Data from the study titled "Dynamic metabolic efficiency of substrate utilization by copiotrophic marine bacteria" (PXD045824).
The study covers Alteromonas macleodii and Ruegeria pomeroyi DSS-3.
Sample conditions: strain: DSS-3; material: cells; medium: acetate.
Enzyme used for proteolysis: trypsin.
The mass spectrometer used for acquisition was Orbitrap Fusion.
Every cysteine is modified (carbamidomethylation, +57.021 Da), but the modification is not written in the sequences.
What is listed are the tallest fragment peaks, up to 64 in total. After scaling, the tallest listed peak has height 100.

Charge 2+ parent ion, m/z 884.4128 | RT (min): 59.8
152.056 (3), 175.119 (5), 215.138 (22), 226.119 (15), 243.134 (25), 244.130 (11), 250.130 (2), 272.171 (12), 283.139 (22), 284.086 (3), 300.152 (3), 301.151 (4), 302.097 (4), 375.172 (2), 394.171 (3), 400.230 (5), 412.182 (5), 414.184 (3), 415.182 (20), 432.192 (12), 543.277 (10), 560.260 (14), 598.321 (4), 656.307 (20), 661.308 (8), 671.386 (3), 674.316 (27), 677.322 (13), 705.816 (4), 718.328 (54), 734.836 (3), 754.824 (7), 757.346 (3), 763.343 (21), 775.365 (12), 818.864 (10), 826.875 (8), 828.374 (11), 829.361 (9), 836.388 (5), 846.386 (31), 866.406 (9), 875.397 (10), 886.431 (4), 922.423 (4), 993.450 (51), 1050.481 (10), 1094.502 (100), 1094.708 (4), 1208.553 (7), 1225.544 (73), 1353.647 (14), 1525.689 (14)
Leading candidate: IEGDKMTFQGTCQRP (near certain, 99%)
Chemical formula: C73H118N22O25S2; Calculated monoisotopic mass: 1766.8080 Da; Error: +1.7 ppm; Bond coverage: 13 of 14; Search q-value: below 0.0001; Protein match: Lipoprotein (SPO2776, Q5LPS3); Observed mass: 1766.811 Da; Order not shown by the fragments: I1-E2
Ions assigned: a2 (215.138), b2 (243.134), internal DK (244.130), y2 (272.171), internal EGD-H2O (284.086), b3 (300.152), internal GDK (301.151), internal EGD (302.097), internal DKM (375.172), y3 (400.230), b4 (415.182), internal GDKM (432.192), b5 (543.277), y4 (560.260), b6-H2O (656.307), y5 (661.308), b6 (674.316), y11++ (677.322), y6 (718.328), y12++ (734.836), b7-H2O (757.346), y13++ (763.343), b7 (775.365), y14-H2O++ (818.864), b14++ (826.875), y7-H2O (828.374), y7-NH3 (829.361), y7 (846.386), precursor-H2O++ (875.397), b8 (922.423), y8 (993.450), b9 (1050.481), y9 (1094.502), b11 (1208.553), y10 (1225.544), y11 (1353.647), y13 (1525.689)